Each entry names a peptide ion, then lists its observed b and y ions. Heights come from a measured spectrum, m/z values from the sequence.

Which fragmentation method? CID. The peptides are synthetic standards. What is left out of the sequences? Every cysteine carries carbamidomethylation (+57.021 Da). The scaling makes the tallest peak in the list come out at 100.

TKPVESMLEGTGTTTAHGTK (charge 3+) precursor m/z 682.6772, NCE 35
<pre>
(230.150, 3) [b2]
(516.259, 1) [y11 2+]
(715.373, 1) [y7]
(746.359, 1) [y15 2+]
(810.880, 2) [y16 2+]
(871.425, 1) [b17 2+]
(873.442, 3) [y9]
(899.936, 12) [b18 2+]
(908.941, 100) [y18 2+]
(1031.512, 2) [y11]
</pre>

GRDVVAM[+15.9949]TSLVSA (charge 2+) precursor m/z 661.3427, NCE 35
<pre>
(276.155, 4) [y3]
(389.239, 1) [y4]
(428.225, 2) [b4]
(476.271, 1) [y5]
(523.769, 32) [b10 2+]
(527.294, 12) [b5]
(573.303, 100) [b11 2+]
(577.319, 5) [y6]
(598.331, 6) [b6]
(616.819, 55) [b12 2+]
(632.832, 7) [y12 2+]
(724.355, 3) [y7]
(745.366, 8) [b7]
(795.392, 8) [y8]
(846.414, 4) [b8]
(894.460, 2) [y9]
(933.446, 5) [b9]
(1046.530, 27) [b10]
(1145.598, 25) [b11]
</pre>

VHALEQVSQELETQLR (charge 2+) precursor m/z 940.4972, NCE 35
<pre>
(288.203, 3) [y2]
(308.172, 19) [b3]
(416.262, 9) [y3]
(421.256, 10) [b4]
(517.309, 45) [y4]
(550.298, 17) [b5]
(552.288, 4) [y9 2+]
(601.822, 2) [y10 2+]
(646.352, 35) [y5]
(665.852, 2) [y11 2+]
(678.357, 30) [b6]
(682.346, 4) [b12 2+]
(730.373, 2) [y12 2+]
(732.870, 2) [b13 2+]
(759.436, 30) [y6]
(777.425, 72) [b7]
(786.915, 1) [y13 2+]
(796.899, 2) [b14 2+]
(822.434, 6) [y14 2+]
(853.441, 4) [b15 2+]
(864.457, 11) [b8]
(888.479, 27) [y7]
(890.963, 9) [y15 2+]
(992.516, 11) [b9]
(1016.537, 25) [y8]
(1103.569, 100) [y9]
(1121.559, 19) [b10]
(1202.638, 32) [y10]
(1234.643, 23) [b11]
(1330.696, 34) [y11]
(1363.685, 27) [b12]
(1459.739, 26) [y12]
(1464.733, 9) [b13]
(1572.823, 15) [y13]
(1592.792, 6) [b14]
(1643.860, 32) [y14]
(1705.875, 10) [b15]
</pre>

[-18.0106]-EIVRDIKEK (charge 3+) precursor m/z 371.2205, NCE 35
<pre>
(147.113, 11) [y1]
(202.629, 2) [y3 2+]
(225.123, 2) [b2]
(240.650, 7) [b4 2+]
(259.171, 100) [y4 2+]
(276.155, 7) [y2]
(298.164, 2) [b5 2+]
(316.684, 1) [y5 2+]
(324.192, 3) [b3]
(354.706, 3) [b6 2+]
(394.735, 9) [y6 2+]
(404.250, 20) [y3]
(418.753, 1) [b7 2+]
(444.269, 4) [y7 2+]
(480.293, 2) [b4]
(483.274, 38) [b8 2+]
(500.811, 1) [y8 2+]
(517.334, 3) [y4]
(595.320, 70) [b5]
(632.361, 1) [y5]
(708.404, 9) [b6]
(836.499, 1) [b7]
</pre>

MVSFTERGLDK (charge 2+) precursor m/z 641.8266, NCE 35
<pre>
(231.116, 13) [b2]
(262.140, 11) [y2]
(318.148, 12) [b3]
(375.224, 2) [y3]
(409.722, 3) [y7 2+]
(432.245, 11) [y4]
(454.718, 3) [b8 2+]
(465.217, 2) [b4]
(483.256, 11) [y8 2+]
(511.260, 2) [b9 2+]
(526.772, 87) [y9 2+]
(566.264, 5) [b5]
(568.774, 5) [b10 2+]
(576.306, 39) [y10 2+]
(588.346, 35) [y5]
(695.307, 4) [b6]
(717.389, 13) [y6]
(818.437, 38) [y7]
(851.408, 11) [b7]
(908.429, 5) [b8]
(965.505, 20) [y8]
(1021.514, 33) [b9]
(1052.537, 100) [y9]
(1136.541, 76) [b10]
(1151.605, 6) [y10]
</pre>

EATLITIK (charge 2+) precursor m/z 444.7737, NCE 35
<pre>
(147.113, 4) [y1]
(201.087, 1) [b2]
(260.197, 5) [y2]
(344.734, 8) [y6 2+]
(361.245, 100) [y3]
(380.252, 1) [y7 2+]
(474.329, 51) [y4]
(587.413, 6) [y5]
(688.460, 6) [y6]
</pre>

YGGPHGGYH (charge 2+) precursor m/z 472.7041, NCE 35
<pre>
(156.077, 46) [y1]
(217.095, 1) [y4 2+]
(221.092, 14) [b2]
(256.616, 2) [b5 2+]
(278.114, 8) [b3]
(285.625, 36) [y5 2+]
(313.638, 3) [b7 2+]
(319.140, 4) [y2]
(334.151, 20) [y6 2+]
(362.662, 100) [y7 2+]
(375.166, 2) [b4]
(376.162, 8) [y3]
(391.172, 98) [y8 2+]
(395.169, 3) [b8 2+]
(433.183, 60) [y4]
(512.225, 34) [b5]
(569.247, 11) [b6]
(570.242, 21) [y5]
(626.268, 12) [b7]
(667.295, 17) [y6]
(724.316, 13) [y7]
(781.338, 15) [y8]
(789.331, 96) [b8]
</pre>

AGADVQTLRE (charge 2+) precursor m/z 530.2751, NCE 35
<pre>
(200.103, 7) [b3]
(304.162, 44) [y2]
(315.130, 26) [b4]
(323.680, 6) [y5 2+]
(373.214, 6) [y6 2+]
(414.198, 64) [b5]
(417.246, 24) [y3]
(430.727, 10) [y7 2+]
(456.749, 57) [b9 2+]
(466.246, 18) [y8 2+]
(494.757, 25) [y9 2+]
(518.293, 65) [y4]
(542.257, 18) [b6]
(643.305, 11) [b7]
(646.352, 100) [y5]
(745.420, 34) [y6]
(756.389, 16) [b8]
(860.447, 22) [y7]
(912.490, 16) [b9]
(931.484, 6) [y8]
(988.506, 2) [y9]
</pre>

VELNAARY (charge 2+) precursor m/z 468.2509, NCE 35
<pre>
(182.081, 11) [y1]
(229.118, 57) [b2]
(297.653, 1) [y5 2+]
(338.182, 7) [y2]
(342.202, 13) [b3]
(354.195, 12) [y6 2+]
(377.714, 16) [b7 2+]
(409.219, 25) [y3]
(418.717, 3) [y7 2+]
(456.245, 8) [b4]
(480.257, 17) [y4]
(527.282, 10) [b5]
(594.299, 35) [y5]
(598.320, 3) [b6]
(707.383, 100) [y6]
(754.421, 14) [b7]
(836.426, 5) [y7]
</pre>